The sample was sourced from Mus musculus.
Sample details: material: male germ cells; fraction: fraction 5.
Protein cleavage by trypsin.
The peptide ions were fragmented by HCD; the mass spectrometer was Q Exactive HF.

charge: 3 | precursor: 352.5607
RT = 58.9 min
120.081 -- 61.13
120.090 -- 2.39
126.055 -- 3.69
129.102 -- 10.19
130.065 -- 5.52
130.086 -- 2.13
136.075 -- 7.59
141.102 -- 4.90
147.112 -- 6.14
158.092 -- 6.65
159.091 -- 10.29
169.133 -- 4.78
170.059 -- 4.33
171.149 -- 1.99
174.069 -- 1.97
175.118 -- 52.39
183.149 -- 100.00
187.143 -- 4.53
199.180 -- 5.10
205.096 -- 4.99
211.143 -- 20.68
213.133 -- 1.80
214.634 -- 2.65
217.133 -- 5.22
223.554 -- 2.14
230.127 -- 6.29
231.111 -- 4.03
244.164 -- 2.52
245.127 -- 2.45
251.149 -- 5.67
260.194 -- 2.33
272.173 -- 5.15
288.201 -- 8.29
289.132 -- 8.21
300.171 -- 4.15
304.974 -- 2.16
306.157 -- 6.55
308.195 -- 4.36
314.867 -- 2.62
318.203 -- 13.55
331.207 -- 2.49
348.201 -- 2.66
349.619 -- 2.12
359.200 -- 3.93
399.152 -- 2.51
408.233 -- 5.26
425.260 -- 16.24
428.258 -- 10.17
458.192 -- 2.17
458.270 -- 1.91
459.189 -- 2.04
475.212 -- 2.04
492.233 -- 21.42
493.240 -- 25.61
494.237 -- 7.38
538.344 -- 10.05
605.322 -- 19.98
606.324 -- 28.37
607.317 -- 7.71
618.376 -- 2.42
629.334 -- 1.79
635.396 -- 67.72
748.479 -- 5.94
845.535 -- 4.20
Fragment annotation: y1 +R = 175.118 | y2 +I = 288.201 | y3 +H = 425.260 | y3(2+) = 213.133 | y4 +L = 538.344 | y5 +P = 635.396 | y5(2+) = 318.203 | y6 +L = 748.479 | y7 +P = 845.535 | y8(3+) +P = 314.867 | b2 +LP = 211.143 | b3 +P = 308.195 | y1-NH3 = 158.092 | y3-NH3 = 408.233 | a2 = 183.149 | internal-LH = 251.149 | internal-PLH = 348.201
Peptide matches:
1) LPPLPLHIR 99%
Mods: none
Chemical formula: C51H86N14O10
Calculated mass: 1054.6651 Da
Explained intensity: 49%
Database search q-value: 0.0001
From protein: Phosphatase and actin regulator 4 (Phactr4, Q501J7)
Position in protein: 405-413
Taxon: Mus musculus